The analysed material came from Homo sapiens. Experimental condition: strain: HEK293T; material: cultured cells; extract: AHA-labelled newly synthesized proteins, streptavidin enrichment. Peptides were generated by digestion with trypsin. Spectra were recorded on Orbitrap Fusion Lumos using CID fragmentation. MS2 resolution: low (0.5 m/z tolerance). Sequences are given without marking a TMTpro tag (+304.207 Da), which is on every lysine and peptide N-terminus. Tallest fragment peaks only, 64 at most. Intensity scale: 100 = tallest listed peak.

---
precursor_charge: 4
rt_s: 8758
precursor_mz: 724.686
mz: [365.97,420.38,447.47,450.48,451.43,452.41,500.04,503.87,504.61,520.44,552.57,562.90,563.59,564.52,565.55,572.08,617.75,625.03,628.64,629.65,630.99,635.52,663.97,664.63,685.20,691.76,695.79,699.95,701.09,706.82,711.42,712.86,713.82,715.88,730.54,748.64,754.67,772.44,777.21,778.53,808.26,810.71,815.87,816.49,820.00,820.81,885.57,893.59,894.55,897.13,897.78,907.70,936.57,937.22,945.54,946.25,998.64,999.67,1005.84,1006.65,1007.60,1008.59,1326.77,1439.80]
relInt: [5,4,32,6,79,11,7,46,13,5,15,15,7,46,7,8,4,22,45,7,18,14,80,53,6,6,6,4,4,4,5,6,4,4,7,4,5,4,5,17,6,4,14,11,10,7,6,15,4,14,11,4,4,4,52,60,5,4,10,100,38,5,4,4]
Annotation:
451.43 y1 +K
564.52 y2 +L
635.52 y3 +A
748.64 y4 +L
1005.84 y7 +LSG
820.00 y14^2
897.13 y16^2 +PG
945.54 y17^2 +P
520.44 b2 +SQ
893.59 b5 +PLY
1006.65 b6 +L
552.57 b7^2 +P
810.71 b13^2
946.25 b16^2 +SAL
452.41 y1+i
565.55 y2+i
894.55 b5+i
1007.60 b6+i
Assignment: SQPLYLPPGPAPPSALLSGLALK
Match probability: 99%
Intensity explained: 47%; Bonds covered: 11 of 22; Protein match: Protein PRRC2A (PRRC2A, P48634); Neutral mass: 2894.715 Da; Order not shown by the fragments: S1-Q2, P3-Y5, P8-G9, P10-P13, S14-L16, L17-G19